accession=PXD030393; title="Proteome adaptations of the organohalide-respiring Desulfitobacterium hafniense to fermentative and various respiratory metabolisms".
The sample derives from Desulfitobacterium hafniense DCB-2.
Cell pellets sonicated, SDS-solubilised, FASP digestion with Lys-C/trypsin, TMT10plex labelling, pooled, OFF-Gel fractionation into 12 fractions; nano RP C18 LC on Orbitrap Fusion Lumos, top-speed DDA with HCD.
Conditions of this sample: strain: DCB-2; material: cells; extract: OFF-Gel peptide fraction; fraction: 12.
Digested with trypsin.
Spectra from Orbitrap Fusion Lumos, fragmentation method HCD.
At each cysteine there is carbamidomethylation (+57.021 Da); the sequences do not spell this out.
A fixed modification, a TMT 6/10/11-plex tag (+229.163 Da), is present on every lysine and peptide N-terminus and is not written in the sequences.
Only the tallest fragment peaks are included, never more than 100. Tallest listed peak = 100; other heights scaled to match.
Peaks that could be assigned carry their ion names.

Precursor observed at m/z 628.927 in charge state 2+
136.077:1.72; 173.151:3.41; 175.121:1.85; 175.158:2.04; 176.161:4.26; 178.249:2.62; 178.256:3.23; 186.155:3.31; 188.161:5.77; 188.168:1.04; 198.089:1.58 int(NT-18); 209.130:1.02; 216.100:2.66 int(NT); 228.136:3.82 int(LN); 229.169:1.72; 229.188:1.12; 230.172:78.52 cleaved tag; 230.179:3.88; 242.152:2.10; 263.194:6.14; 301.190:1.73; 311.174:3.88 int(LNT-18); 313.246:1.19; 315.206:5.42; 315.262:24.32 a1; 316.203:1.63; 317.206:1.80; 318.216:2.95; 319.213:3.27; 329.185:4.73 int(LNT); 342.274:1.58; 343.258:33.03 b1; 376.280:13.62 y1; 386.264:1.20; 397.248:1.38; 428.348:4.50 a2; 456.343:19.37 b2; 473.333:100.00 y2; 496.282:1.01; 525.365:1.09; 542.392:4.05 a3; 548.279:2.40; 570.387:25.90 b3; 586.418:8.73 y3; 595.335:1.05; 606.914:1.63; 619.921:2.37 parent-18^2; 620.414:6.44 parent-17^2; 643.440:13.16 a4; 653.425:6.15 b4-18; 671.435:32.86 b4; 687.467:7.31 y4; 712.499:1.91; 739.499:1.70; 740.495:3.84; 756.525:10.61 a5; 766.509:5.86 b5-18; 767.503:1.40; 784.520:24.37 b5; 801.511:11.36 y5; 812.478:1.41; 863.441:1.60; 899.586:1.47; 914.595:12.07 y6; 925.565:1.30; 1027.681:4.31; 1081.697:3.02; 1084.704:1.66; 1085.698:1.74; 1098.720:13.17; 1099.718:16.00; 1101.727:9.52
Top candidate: LLNTLPK
ID confidence: near certain, 99%
Modified residues: only the fixed ones | Formula: C53[13C]8H107N11[15N]2O14 | Theoretical neutral mass: 1255.8270 Da | Backbone bonds with an ion: 6 of 6 | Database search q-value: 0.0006 | Protein: Arsenical resistance operon trans-acting repressor ArsD (Dhaf_1190, B8G133) | Location: 111-117 | Species: Desulfitobacterium hafniense | Precursor neutral mass: 1255.839 Da | Residues the ladder does not order: none